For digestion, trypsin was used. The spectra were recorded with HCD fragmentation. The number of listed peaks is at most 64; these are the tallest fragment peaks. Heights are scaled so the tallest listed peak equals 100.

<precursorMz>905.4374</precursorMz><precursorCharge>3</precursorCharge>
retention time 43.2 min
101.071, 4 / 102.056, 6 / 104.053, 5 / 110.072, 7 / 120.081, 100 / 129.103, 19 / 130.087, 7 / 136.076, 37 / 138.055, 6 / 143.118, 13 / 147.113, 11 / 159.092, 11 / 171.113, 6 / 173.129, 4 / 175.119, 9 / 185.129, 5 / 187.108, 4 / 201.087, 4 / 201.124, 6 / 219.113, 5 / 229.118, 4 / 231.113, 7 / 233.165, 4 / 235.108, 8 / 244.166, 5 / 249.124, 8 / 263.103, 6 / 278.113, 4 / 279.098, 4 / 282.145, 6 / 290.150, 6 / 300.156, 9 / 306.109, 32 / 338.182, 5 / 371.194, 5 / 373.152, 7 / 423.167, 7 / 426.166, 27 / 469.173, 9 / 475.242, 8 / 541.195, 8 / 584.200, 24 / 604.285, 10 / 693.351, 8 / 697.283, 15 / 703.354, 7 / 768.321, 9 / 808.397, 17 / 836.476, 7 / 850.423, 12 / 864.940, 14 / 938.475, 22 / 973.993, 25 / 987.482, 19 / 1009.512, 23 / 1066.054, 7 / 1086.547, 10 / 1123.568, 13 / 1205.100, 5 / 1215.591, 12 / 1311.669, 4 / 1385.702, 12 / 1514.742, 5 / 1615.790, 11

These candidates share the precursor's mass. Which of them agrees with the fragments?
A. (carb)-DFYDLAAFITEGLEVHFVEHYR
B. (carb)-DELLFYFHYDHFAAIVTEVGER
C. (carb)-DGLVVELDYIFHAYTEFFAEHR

A, peptide (carb)-DFYDLAAFITEGLEVHFVEHYR. The b and y ions that match come to 26 for A, 1 for B and 1 for C.

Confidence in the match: 99%
Labelled peaks: {"immonium E": 102.056, "immonium H": 110.072, "immonium F": 120.081, "immonium Y": 136.076, "internal GL-CO": 143.118, "internal GL": 171.113, "y1": 175.119, "internal LA": 185.129, "internal DL-CO": 201.124, "internal AF": 219.113, "internal DL": 229.118, "a2": 278.113, "internal YD": 279.098, "internal AAF": 290.150, "internal DLA": 300.156, "b2": 306.109, "y2": 338.182, "internal DLAA": 371.194, "internal FYD": 426.166, "b3": 469.173, "y3": 475.242, "b4": 584.200, "y4": 604.285, "y11++": 693.351, "b5": 697.283, "y5": 703.354, "b6": 768.321, "y13++": 808.397, "y6": 850.423, "y14++": 864.940, "y15++": 938.475, "y16++": 973.993, "y7": 987.482, "y17++": 1009.512, "y18++": 1066.054, "y8": 1086.547, "y19++": 1123.568, "y20++": 1205.100, "y9": 1215.591, "y11": 1385.702, "y12": 1514.742, "y13": 1615.790}